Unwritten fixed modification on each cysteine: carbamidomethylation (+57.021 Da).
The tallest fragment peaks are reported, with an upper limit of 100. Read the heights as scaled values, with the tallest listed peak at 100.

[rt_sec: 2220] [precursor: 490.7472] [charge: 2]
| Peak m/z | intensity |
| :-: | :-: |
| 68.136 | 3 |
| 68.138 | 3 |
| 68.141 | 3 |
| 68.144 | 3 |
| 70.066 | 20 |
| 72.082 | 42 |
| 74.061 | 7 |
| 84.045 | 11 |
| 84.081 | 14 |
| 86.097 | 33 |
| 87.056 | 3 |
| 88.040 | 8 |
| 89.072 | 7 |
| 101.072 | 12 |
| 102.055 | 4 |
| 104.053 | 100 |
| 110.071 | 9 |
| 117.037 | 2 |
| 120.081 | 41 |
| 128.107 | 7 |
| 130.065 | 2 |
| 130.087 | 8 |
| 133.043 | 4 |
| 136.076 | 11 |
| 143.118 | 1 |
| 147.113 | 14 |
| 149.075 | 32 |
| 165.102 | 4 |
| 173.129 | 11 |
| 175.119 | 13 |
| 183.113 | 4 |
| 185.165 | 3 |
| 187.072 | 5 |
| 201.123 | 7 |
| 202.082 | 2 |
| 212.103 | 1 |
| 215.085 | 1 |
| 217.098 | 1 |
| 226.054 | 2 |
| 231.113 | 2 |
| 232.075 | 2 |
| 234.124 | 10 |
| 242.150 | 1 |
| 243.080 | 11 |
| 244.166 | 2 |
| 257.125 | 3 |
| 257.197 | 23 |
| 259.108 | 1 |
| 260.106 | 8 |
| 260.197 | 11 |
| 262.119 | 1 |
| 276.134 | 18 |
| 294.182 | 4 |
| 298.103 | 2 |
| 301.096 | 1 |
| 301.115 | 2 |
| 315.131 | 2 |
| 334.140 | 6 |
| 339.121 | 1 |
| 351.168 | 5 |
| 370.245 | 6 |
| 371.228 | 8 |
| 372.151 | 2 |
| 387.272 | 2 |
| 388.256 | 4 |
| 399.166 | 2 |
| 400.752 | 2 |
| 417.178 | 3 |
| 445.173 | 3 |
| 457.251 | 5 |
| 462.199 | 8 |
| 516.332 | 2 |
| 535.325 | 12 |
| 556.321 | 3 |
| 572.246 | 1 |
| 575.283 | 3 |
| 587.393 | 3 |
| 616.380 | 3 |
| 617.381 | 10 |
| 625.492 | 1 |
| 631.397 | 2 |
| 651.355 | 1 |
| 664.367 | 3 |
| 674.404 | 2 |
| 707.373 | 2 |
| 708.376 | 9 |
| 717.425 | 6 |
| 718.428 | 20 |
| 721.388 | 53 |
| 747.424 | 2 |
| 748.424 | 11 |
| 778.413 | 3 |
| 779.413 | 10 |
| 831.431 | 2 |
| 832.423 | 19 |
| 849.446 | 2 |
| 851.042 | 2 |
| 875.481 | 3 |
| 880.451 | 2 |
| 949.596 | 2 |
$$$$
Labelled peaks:
- E-H2O immonium, 84.045
- K-NH3 immonium, 84.081
- L/I immonium, 86.097
- Q immonium, 101.072
- E immonium, 102.055
- M immonium, 104.053
- F immonium, 120.081
- y1-NH3, 130.087
- y1, 147.113
- GE internal, 187.072
- QL internal, 242.150
- b2-NH3, 243.080
- b2, 260.106
- y2, 260.197
- FQ internal, 276.134
- QGE internal, 315.131
- GEF internal, 334.140
- y3-H2O, 370.245
- y3-NH3, 371.228
- y3, 388.256
- QGEF internal, 462.199
- y4, 535.325
- y5, 664.367
- y6, 721.388
- y7-H2O, 831.431
- y7-NH3, 832.423
- y7, 849.446
Peptide call: MQGEFQLK
ID confidence: 99%
PTMs: none
Mass error: +0.1 ppm
Share of listed intensity explained: 51%
Measured neutral mass: 979.480 Da

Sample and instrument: Source species: Schistosoma mansoni. Sample conditions: material: esophageal fragment; time: adult, 45 days after mouse infection. Proteolysis was carried out with trypsin.